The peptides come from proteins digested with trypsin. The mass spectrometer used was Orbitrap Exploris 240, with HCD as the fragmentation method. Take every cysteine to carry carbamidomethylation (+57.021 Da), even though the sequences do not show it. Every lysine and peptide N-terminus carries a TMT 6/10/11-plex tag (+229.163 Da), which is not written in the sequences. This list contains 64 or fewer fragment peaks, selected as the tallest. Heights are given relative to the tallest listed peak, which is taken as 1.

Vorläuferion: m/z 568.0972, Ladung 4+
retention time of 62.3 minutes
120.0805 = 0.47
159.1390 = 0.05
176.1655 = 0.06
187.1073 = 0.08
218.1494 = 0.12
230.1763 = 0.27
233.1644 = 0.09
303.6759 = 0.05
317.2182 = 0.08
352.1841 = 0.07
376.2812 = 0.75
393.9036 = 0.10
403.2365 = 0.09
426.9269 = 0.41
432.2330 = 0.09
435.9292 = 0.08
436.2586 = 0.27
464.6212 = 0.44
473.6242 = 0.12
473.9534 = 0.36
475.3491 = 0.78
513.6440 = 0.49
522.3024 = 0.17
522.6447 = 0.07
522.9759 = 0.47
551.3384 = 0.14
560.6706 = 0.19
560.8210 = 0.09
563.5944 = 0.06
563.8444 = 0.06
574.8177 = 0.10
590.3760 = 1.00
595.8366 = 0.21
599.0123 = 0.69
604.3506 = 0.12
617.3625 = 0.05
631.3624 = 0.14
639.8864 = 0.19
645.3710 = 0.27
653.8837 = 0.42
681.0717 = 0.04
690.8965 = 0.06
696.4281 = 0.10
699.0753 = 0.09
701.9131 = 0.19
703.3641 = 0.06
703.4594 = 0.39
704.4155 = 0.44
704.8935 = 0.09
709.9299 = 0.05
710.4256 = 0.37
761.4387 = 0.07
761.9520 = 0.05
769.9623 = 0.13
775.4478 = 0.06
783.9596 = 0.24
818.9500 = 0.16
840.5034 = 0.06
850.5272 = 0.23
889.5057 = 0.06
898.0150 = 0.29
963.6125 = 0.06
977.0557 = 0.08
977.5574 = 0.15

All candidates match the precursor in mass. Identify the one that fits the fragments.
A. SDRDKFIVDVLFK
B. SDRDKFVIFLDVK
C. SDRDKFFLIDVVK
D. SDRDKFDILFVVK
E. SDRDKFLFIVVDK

B, sequence SDRDKFVIFLDVK. Tally of matched b and y ions: 9 for A, 21 for B, 9 for C, 9 for D and 9 for E.

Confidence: 0.90
Labelled peaks:
Imm-F	120.0805
b(4)²⁺	352.1841
y(1)	376.2812
b(6)³⁺	403.2365
b(2)	432.2330
b(7)³⁺	436.2586
b(8)³⁺	473.9534
y(2)	475.3491
b(5)-NH3²⁺	522.3024
b(9)³⁺	522.9759
b(10)³⁺	560.6706
prec-H2O⁴⁺	563.5944
prec-NH3⁴⁺	563.8444
y(3)	590.3760
b(6)-NH3²⁺	595.8366
b(11)³⁺	599.0123
b(6)²⁺	604.3506
b(7)-NH3²⁺	645.3710
b(7)²⁺	653.8837
b(8)-NH3²⁺	701.9131
b(4)	703.3641
y(4)	703.4594
b(8)²⁺	710.4256
b(9)-NH3²⁺	775.4478
b(9)²⁺	783.9596
b(10)²⁺	840.5034
y(5)	850.5272
b(11)-NH3²⁺	889.5057
b(11)²⁺	898.0150
y(6)	963.6125